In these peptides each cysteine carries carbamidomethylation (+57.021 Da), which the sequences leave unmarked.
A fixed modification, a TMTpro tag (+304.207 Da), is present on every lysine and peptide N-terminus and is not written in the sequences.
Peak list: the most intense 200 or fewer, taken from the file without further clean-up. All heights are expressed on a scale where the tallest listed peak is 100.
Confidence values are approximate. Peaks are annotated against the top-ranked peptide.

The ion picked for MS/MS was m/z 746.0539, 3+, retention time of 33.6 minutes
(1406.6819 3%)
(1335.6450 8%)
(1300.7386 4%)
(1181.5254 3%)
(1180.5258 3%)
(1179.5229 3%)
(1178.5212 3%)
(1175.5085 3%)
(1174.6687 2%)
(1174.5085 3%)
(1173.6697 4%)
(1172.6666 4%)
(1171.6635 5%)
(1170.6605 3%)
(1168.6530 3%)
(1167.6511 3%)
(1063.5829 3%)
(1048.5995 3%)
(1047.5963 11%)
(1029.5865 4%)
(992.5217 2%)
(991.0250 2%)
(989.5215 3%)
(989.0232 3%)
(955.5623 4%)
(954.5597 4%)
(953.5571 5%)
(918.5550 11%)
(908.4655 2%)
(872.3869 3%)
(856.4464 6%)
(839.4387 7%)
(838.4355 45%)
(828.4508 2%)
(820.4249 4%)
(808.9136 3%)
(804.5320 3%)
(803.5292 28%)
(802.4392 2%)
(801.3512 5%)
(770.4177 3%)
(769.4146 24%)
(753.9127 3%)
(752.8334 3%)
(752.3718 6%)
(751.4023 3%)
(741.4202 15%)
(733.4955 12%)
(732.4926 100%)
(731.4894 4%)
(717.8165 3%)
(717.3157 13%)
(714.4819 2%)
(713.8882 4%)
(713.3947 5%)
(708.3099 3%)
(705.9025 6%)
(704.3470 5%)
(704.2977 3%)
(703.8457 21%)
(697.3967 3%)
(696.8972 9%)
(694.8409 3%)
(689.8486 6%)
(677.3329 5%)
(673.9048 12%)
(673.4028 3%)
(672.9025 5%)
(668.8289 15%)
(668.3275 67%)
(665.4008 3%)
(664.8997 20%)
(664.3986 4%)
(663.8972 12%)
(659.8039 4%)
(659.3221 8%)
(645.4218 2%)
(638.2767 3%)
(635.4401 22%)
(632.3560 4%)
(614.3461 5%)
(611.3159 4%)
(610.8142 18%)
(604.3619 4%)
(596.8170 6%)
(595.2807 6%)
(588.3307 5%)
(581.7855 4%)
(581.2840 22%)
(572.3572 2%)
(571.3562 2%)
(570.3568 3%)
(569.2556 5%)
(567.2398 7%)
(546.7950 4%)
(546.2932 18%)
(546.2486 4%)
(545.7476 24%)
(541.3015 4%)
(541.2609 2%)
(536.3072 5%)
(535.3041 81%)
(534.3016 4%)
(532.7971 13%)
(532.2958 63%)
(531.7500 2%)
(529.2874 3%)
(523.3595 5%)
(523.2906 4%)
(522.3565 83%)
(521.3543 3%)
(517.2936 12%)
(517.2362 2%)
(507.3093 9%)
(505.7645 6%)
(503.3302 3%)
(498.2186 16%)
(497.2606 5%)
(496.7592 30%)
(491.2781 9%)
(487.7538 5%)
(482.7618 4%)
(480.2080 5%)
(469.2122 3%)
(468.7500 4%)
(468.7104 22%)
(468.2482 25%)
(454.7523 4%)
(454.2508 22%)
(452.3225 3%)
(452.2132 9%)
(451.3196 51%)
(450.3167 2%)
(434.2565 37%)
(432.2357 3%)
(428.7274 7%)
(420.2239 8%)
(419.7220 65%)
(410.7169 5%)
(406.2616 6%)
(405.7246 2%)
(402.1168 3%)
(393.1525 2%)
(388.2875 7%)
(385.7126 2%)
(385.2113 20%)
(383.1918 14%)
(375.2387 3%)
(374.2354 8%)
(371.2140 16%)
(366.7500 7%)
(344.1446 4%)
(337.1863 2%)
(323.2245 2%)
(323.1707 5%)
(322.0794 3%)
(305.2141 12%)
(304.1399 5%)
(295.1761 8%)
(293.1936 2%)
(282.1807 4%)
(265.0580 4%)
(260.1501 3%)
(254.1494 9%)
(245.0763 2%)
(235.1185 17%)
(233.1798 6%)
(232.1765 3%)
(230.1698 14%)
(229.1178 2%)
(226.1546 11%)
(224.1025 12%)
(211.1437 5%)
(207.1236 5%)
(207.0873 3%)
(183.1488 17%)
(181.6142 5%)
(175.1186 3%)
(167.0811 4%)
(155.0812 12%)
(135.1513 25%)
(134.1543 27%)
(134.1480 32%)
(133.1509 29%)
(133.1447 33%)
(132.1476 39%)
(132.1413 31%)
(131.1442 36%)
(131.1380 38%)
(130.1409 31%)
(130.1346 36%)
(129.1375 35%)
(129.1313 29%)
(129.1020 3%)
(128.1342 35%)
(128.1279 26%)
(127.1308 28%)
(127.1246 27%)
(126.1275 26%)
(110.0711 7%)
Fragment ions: 451.32 is y1 +K; 522.36 is y2 +A; 635.44 is y3 +I; 732.49 is y4 +P; 366.75 is y4^2+; 803.53 is y5 +A; 918.56 is y6 +D; 1047.60 is y7 +E; 1300.74 is y10 +PGV; 434.26 is b1 +E; 535.30 is b2 +T; 632.36 is b3 +P; 769.41 is b4 +H; 385.21 is b4^2+; 468.71 is b5^2+ +S(ph); 517.24 is b6^2+ +P; 545.75 is b7^2+ +G; 595.28 is b8^2+ +V; 659.80 is b9^2+ +E; 717.32 is b10^2+ +D; 752.83 is b11^2+ +A; 714.48 is y4-H2O; 1029.59 is y7-H2O; 753.91 is y12-H3PO4^2+; 802.44 is y13-H3PO4^2+; 517.29 is b2-H2O; 614.35 is b3-H2O; 751.40 is b4-H2O; 838.44 is b5-H3PO4; 419.72 is b5-H3PO4^2+; 468.25 is b6-H3PO4^2+; 496.76 is b7-H3PO4^2+; 546.29 is b8-H3PO4^2+; 610.81 is b9-H3PO4^2+; 1335.65 is b10-H3PO4; 668.33 is b10-H3PO4^2+; 708.31 is b10-H2O^2+; 1406.68 is b11-H3PO4; 703.85 is b11-H3PO4^2+; 752.37 is b12-H3PO4^2+; 808.91 is b13-H3PO4^2+; 406.26 is a1; 507.31 is a2; 604.36 is a3; 741.42 is a4; 713.39 is precursor-H3PO4^3+; 155.08 is int(PG); 183.15 is int(PI-CO); 207.12 is int(PH-CO); 211.14 is int(PI); 229.12 is int(VE); 235.12 is int(PH); 245.08 is int(ED); 254.15 is int(PGV); 265.06 is int(S(ph)P); 282.18 is int(API); 322.08 is int(S(ph)PG); 344.14 is int(VED); 383.19 is int(PGVE); 402.12 is int(PHS(ph)); 498.22 is int(PGVED); 569.26 is int(PGVEDA); 110.07 is imm(H); 305.21 is intact tag; 126.13 is reporter; 127.12 is reporter; 127.13 is reporter; 128.13 is reporter; 128.13 is reporter; 129.13 is reporter; 129.14 is reporter; 130.13 is reporter; 130.14 is reporter; 131.14 is reporter; 131.14 is reporter; 132.14 is reporter; 132.15 is reporter; 133.14 is reporter; 133.15 is reporter; 134.15 is reporter; 134.15 is reporter; 135.15 is reporter; 385.71 is b4^2+ isotope; 420.22 is b5-H3PO4^2+ isotope; 452.32 is y1 isotope; 468.75 is b6-H3PO4^2+ isotope; 469.21 is b5^2+ isotope; 497.26 is b7-H3PO4^2+ isotope; 523.36 is y2 isotope; 536.31 is b2 isotope; 546.25 is b7^2+ isotope; 546.80 is b8-H3PO4^2+ isotope; 611.32 is b9-H3PO4^2+ isotope; 668.83 is b10-H3PO4^2+ isotope; 704.35 is b11-H3PO4^2+ isotope; 717.82 is b10^2+ isotope; 733.50 is y4 isotope; 770.42 is b4 isotope; 804.53 is y5 isotope; 839.44 is b5-H3PO4 isotope; 1048.60 is y7 isotope
Rank 1: ETPHS(ph)PGVEDAPIAK
Confidence: 0.99
Next best: nothing close
Mods: phosphorylation on S5
Formula: C83[13C]14H157N20[15N]4O33P
Calculated mass: 2235.1434 Da
Precursor mass error: -1.6 ppm
Explained intensity: 75%
Bonds covered: 14 of 14
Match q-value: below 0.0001
Source protein: LIM domain and actin-binding protein 1 (LIMA1, Q9UHB6)
Measured neutral mass: 2235.140 Da

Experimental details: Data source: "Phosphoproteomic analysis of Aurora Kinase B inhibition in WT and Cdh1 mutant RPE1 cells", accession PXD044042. The material is from Homo sapiens. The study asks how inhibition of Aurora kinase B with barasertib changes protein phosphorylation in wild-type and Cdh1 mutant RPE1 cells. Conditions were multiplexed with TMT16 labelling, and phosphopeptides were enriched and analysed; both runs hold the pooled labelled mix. Sample conditions: strain: RPE1; material: cells; tmt mix: wild type and Cdh1 mutant, barasertib and untreated. The digest was prepared with trypsin. Tandem mass spectra were obtained on Orbitrap Eclipse by means of HCD fragmentation.